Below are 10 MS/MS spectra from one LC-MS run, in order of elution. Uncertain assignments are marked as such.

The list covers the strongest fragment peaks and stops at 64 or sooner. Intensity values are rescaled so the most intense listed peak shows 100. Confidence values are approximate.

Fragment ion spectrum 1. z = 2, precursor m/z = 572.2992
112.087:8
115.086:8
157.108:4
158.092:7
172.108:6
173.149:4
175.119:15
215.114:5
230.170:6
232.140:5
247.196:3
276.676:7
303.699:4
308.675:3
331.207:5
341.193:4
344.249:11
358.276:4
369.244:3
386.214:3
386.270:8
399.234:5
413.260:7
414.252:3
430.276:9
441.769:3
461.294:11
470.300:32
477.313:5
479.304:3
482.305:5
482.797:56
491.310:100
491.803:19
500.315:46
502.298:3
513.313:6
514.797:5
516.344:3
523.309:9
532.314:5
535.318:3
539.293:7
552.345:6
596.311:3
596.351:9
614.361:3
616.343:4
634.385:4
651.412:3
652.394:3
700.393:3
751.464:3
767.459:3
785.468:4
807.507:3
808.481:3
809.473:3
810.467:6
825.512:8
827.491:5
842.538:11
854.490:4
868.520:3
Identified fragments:
* 175.119 = y1 +R
* 232.140 = y2 +G
* 331.207 = y3 +V
* 430.276 = y4 +V
* 386.270 = b1 +(tmt)-R
* 157.108 = y1-H2O
* 158.092 = y1-NH3
* 215.114 = y2-NH3
* 513.313 = y5-H3PO4
* 616.343 = b3-H3PO4
* 358.276 = a1
* 523.309 = precursor-H3PO4^2
* 112.087 = Imm-R-NH3
* 230.170 = intact tag
Match: (tmt)-RM(ox)T(ph)VVGR, probability 0.90
Modifications: a TMT 6/10/11-plex tag on the N-terminus, oxidation on M2 and phosphorylation on T3; Matched intensity: 17%; Precursor neutral mass: 1142.584 Da; Residues the ladder does not order: M2-T3

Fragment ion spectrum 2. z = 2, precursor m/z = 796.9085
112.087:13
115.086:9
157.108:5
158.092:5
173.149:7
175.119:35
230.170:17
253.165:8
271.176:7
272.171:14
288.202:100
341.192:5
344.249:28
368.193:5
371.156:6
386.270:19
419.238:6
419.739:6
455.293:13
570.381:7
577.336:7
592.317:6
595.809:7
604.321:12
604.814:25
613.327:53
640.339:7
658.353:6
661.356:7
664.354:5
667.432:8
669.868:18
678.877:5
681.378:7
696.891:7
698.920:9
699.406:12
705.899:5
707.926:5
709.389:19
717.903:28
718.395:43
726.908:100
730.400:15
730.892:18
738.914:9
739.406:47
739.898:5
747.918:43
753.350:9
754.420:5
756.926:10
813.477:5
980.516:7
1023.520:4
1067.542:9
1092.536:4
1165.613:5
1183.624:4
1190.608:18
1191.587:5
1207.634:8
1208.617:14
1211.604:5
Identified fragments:
* 175.119 = y1 +R
* 288.202 = y2 +L
* 658.353 = y6
* 386.270 = b1 +(tmt)-R
* 157.108 = y1-H2O
* 158.092 = y1-NH3
* 271.176 = y2-NH3
* 640.339 = y6-H2O
* 1023.520 = y9-NH3
* 455.293 = b2-H3PO4
* 681.378 = b4-H3PO4
* 1207.634 = b9-H3PO4
* 604.321 = b9-H3PO4^2
* 747.918 = precursor-H3PO4^2
* 371.156 = internal PTGD
* 112.087 = Imm-R-NH3
* 230.170 = intact tag
Match: (tmt)-RS(ph)PERPTGDLR, probability 0.99
Modifications: a TMT 6/10/11-plex tag on the N-terminus and phosphorylation on S2; Matched intensity: 32%; Precursor neutral mass: 1591.802 Da; Residues the ladder does not order: S2-R5, P6-D9

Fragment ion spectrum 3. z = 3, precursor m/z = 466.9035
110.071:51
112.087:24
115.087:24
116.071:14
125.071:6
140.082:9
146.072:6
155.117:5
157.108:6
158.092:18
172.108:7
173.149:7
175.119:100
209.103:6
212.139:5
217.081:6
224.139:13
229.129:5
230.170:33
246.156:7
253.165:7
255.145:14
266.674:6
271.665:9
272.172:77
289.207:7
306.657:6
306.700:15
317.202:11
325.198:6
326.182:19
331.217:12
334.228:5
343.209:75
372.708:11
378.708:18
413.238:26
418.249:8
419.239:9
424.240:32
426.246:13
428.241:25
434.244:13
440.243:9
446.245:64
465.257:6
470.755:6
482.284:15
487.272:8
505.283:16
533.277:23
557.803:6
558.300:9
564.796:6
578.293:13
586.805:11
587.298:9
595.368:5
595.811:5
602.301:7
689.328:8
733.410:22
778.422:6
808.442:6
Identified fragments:
* 175.119 = y1 +R
* 246.156 = y2 +A
* 343.209 = y3 +P
* 172.108 = y3^2
* 306.700 = y5^2 +LR
* 331.217 = b1 +(tmt)-T
* 446.245 = b2 +D
* 533.277 = b3 +S
* 157.108 = y1-H2O
* 158.092 = y1-NH3
* 229.129 = y2-NH3
* 325.198 = y3-H2O
* 326.182 = y3-NH3
* 482.284 = y4-NH3
* 595.368 = y5-NH3
* 602.301 = b4-H2O
* 689.328 = b5-H3PO4
* 418.249 = a2
* 505.283 = a3
* 434.244 = precursor-H3PO4^3
* 112.087 = Imm-R-NH3
* 230.170 = intact tag
Match: (tmt)-TDSSS(ph)LRPAR, probability 0.70 / (tmt)-TDSS(ph)SLRPAR, probability 0.30
Precursor neutral mass: 1397.689 Da

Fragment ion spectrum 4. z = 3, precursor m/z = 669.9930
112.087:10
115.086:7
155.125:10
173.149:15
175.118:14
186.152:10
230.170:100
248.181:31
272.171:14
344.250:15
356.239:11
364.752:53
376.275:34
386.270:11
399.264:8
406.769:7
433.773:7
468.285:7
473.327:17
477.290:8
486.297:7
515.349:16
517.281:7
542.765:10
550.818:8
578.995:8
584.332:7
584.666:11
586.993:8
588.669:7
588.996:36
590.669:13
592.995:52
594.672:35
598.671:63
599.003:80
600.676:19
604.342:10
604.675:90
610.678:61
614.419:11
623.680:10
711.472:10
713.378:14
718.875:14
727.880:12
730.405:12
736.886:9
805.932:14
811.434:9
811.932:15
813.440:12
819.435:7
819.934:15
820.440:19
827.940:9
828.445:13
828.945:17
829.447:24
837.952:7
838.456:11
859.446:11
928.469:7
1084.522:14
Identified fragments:
* 376.275 = y1 +K(tmt)
* 364.752 = y4^2 +PVR
* 386.270 = b1 +(tmt)-R
* 730.405 = b4 +NTE
* 859.446 = b5 +E
* 515.349 = y2-NH3
* 614.419 = y3-NH3
* 711.472 = y4-NH3
* 356.239 = y4-NH3^2
* 399.264 = y5-H3PO4^2
* 584.332 = b3-NH3
* 713.378 = b4-NH3
* 928.469 = b6-H3PO4
* 112.087 = Imm-R-NH3
* 230.170 = intact tag
Match: (tmt)-RNTEES(ph)SS(ph)PVRK(tmt), probability 0.55 / (tmt)-RNTEESS(ph)S(ph)PVRK(tmt), probability 0.45
Precursor neutral mass: 2006.957 Da

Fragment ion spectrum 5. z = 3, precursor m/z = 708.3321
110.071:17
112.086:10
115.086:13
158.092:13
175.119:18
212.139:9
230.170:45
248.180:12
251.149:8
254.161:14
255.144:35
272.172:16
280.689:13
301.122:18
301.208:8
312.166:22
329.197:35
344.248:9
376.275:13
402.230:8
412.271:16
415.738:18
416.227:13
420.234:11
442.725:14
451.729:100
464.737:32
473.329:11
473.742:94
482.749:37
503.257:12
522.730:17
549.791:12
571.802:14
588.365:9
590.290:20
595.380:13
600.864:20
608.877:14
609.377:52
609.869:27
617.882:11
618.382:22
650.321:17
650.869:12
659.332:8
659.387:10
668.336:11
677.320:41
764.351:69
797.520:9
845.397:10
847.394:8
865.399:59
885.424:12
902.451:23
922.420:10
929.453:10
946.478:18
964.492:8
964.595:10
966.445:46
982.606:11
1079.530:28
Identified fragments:
* 175.119 = y1 +R
* 272.172 = y2 +P
* 329.197 = y3 +G
* 416.227 = y4 +S
* 503.257 = y5 +S
* 590.290 = y6 +S
* 677.320 = y7 +S
* 764.351 = y8 +S
* 865.399 = y9 +T
* 966.445 = y10 +T
* 1079.530 = y11 +L
* 588.365 = b3 +(tmt)-RTT
* 522.730 = b7^2
* 158.092 = y1-NH3
* 254.161 = y2-H2O
* 255.144 = y2-NH3
* 312.166 = y3-NH3
* 847.394 = y9-H2O
* 946.478 = b7-H3PO4
* 473.742 = b7-H3PO4^2
* 112.086 = Imm-R-NH3
* 230.170 = intact tag
Match: (tmt)-RTTS(ph)SSDLTTSSSSSGPR, probability 0.35 / (tmt)-RTTSS(ph)SDLTTSSSSSGPR, probability 0.30 / (tmt)-RTTSSS(ph)DLTTSSSSSGPR, probability 0.20 / (tmt)-RTT(ph)SSSDLTTSSSSSGPR, probability 0.05
Precursor neutral mass: 2121.974 Da

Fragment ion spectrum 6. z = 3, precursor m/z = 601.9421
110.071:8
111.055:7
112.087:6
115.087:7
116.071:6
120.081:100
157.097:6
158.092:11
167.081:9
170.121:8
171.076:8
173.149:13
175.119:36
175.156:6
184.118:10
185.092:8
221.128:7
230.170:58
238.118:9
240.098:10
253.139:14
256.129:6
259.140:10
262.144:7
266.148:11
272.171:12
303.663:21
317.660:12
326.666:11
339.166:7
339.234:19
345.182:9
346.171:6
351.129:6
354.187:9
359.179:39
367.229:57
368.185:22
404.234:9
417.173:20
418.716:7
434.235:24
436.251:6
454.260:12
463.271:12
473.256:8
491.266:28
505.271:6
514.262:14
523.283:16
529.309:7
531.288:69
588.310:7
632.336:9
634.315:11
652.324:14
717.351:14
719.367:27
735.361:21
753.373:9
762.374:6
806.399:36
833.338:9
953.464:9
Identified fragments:
* 175.119 = y1 +R
* 434.235 = y4 +SAT
* 531.288 = y5 +P
* 266.148 = y5^2
* 632.336 = y6 +T
* 719.367 = y7 +S
* 806.399 = y8 +S
* 953.464 = y9 +F
* 367.229 = b1 +(tmt)-H
* 184.118 = b1^2
* 454.260 = b2 +S
* 158.092 = y1-NH3
* 259.140 = y2-NH3
* 514.262 = y5-NH3
* 436.251 = b2-H2O
* 523.283 = b3-H3PO4
* 262.144 = b3-H3PO4^2
* 652.324 = b4-H3PO4
* 326.666 = b4-H3PO4^2
* 753.373 = b5-H3PO4
* 833.338 = b5-H2O
* 417.173 = b5-H2O^2
* 339.234 = a1
* 157.097 = internal PS-CO
* 167.081 = internal PS-H2O
* 185.092 = internal PS
* 238.118 = internal PSA-H2O
* 256.129 = internal PSA
* 110.071 = Imm-H
* 112.087 = Imm-R-NH3
* 120.081 = Imm-F
* 230.170 = intact tag
Match: (tmt)-HSS(ph)ETFSSTPSATR, probability 0.95
Modifications: a TMT 6/10/11-plex tag on the N-terminus and phosphorylation on S3; Matched intensity: 64%; Precursor neutral mass: 1802.804 Da; Residues the ladder does not order: S3-T5, S11-T13

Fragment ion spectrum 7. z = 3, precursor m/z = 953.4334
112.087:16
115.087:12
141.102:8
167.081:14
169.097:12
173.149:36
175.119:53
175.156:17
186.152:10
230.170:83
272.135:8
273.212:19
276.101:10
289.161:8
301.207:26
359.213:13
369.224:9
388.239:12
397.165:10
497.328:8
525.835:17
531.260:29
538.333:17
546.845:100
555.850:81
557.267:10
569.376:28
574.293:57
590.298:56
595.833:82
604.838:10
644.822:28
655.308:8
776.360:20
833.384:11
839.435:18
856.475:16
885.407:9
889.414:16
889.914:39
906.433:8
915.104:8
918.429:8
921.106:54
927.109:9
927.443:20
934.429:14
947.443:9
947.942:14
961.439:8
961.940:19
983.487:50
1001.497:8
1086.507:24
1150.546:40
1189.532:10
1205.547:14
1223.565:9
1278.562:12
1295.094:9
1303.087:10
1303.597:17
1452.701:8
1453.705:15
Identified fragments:
* 175.119 = y1 +R
* 289.161 = y2 +N
* 574.293 = y5 +PST
* 301.207 = b1 +(tmt)-A
* 388.239 = b2 +S
* 590.298 = b4 +SD
* 776.360 = b6 +GE
* 833.384 = b7 +G
* 934.429 = b8 +T
* 889.414 = b16^2
* 961.439 = b18^2 +GS
* 272.135 = y2-NH3
* 557.267 = y5-NH3
* 839.435 = y8-H3PO4
* 983.487 = y10-H3PO4
* 1452.701 = y15-H3PO4
* 273.212 = a1
* 906.433 = a8
* 112.087 = Imm-R-NH3
* 230.170 = intact tag
* 961.940 = b18^2 iso1
Match: (tmt)-ASSDGEGTMSRPASVDGSPVS(ph)PSTNR, probability 0.90
Modifications: a TMT 6/10/11-plex tag on the N-terminus and phosphorylation on S21; Matched intensity: 36%; Precursor neutral mass: 2857.278 Da; Residues the ladder does not order: S3-D4, G5-E6, M9-D16, G17-S18, P19-S21, P22-T24

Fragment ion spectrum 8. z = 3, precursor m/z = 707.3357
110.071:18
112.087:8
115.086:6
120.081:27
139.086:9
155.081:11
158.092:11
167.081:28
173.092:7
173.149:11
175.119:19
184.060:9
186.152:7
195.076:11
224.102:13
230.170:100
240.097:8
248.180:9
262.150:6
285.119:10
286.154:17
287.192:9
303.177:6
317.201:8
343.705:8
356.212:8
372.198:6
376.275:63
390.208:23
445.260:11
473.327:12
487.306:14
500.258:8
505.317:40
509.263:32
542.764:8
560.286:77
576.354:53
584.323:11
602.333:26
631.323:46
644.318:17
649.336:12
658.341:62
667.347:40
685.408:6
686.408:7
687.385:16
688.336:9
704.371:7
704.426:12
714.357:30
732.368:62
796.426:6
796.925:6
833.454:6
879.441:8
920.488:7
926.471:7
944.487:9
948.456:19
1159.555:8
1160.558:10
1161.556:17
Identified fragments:
* 376.275 = y1 +K(tmt)
* 505.317 = y2 +E
* 576.354 = y3 +A
* 833.454 = y5 +EQ
* 920.488 = y6 +S
* 317.201 = b1 +(tmt)-S
* 445.260 = b2 +Q
* 560.286 = b3 +D
* 631.323 = b4 +A
* 732.368 = b5 +T
* 879.441 = b6 +F
* 487.306 = y2-H2O
* 686.408 = y4-H2O
* 687.385 = y4-NH3
* 343.705 = y4-H2O^2
* 714.357 = b5-H2O
* 948.456 = b7-H3PO4
* 704.371 = a5
* 155.081 = internal PG
* 173.092 = internal AT
* 120.081 = Imm-F
* 230.170 = intact tag
Match: (tmt)-SQDATFS(ph)PGSEQAEK(tmt), probability 0.99
Modifications: a TMT 6/10/11-plex tag on the N-terminus, phosphorylation on S7 and a TMT 6/10/11-plex tag on K15; Matched intensity: 53%; Precursor neutral mass: 2118.985 Da; Residues the ladder does not order: S7-G9, E11-Q12

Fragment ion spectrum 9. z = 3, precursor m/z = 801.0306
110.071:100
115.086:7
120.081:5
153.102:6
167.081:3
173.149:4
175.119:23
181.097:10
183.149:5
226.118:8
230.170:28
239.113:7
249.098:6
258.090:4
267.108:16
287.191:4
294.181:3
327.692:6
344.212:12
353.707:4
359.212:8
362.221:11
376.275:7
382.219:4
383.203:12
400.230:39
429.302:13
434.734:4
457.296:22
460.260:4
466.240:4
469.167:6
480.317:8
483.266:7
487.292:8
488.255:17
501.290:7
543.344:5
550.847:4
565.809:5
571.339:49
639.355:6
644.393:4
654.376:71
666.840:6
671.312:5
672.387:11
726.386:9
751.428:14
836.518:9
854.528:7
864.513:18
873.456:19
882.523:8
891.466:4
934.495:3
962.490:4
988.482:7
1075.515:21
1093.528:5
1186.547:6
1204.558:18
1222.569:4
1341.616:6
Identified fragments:
* 175.119 = y1 +R
* 400.230 = y3 +PQ
* 287.191 = b1 +(tmt)-G
* 344.212 = b2 +G
* 457.296 = b3 +L
* 571.339 = b4 +N
* 962.490 = b7 +T(ph)PL
* 382.219 = y3-H2O
* 383.203 = y3-NH3
* 483.266 = y4-H3PO4
* 639.355 = y6-H3PO4
* 726.386 = y7-H3PO4
* 873.456 = y8-H3PO4
* 988.482 = y9-H3PO4
* 1075.515 = y10-H3PO4
* 1204.558 = y11-H3PO4
* 1341.616 = y12-H3PO4
* 671.312 = y12-H3PO4^2
* 654.376 = b5-H3PO4
* 751.428 = b6-H3PO4
* 864.513 = b7-H3PO4
* 501.290 = b8-H3PO4^2
* 565.809 = b9-H3PO4^2
* 666.840 = b11-H3PO4^2
* 429.302 = a3
* 543.344 = a4
* 934.495 = a7
* 226.118 = internal PQ
* 239.113 = internal HE-CO
* 249.098 = internal HE-H2O
* 267.108 = internal HE
* 469.167 = internal HESD
* 110.071 = Imm-H
* 120.081 = Imm-F
* 230.170 = intact tag
Match: (tmt)-GGLNT(ph)PLHESDFSGVT(ph)PQR, probability 0.99
Modifications: a TMT 6/10/11-plex tag on the N-terminus, phosphorylation on T5 and phosphorylation on T16; Matched intensity: 76%; Precursor neutral mass: 2400.070 Da; Residues the ladder does not order: T5-L7, H8-T16, P17-Q18

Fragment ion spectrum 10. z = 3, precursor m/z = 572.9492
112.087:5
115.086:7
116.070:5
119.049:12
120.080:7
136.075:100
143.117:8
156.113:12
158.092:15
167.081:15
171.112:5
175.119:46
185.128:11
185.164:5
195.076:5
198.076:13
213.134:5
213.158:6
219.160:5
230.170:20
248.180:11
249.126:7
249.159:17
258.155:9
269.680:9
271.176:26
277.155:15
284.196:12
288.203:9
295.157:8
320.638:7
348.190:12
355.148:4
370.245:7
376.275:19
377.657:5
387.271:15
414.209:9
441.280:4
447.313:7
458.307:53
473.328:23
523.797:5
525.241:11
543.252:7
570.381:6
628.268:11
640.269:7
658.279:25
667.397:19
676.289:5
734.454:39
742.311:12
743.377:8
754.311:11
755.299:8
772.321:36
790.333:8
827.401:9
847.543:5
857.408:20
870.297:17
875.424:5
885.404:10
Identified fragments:
* 175.119 = y1 +R
* 870.297 = y5
* 734.454 = b2 +(tmt)-K(tmt)M(ox)
* 847.543 = b3 +L
* 158.092 = y1-NH3
* 772.321 = y5-H3PO4
* 885.404 = y6-H3PO4
* 112.087 = Imm-R-NH3
* 136.075 = Imm-Y
* 230.170 = intact tag
Match: (tmt)-K(tmt)M(ox)LT(ph)Y(ph)DRR, probability 0.80
Precursor neutral mass: 1715.826 Da

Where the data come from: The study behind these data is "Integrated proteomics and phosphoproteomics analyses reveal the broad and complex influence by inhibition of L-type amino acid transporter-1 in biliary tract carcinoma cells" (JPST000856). The biological material was derived from Homo sapiens. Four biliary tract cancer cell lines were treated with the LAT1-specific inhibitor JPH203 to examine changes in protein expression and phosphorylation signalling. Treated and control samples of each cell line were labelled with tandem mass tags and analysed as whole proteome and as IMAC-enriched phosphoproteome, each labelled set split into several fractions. The sample: strain: HuCCT1; material: biliary tract cancer cells; extract: IMAC phosphopeptide enrichment. The sample was digested using trypsin. Instrument: Q Exactive.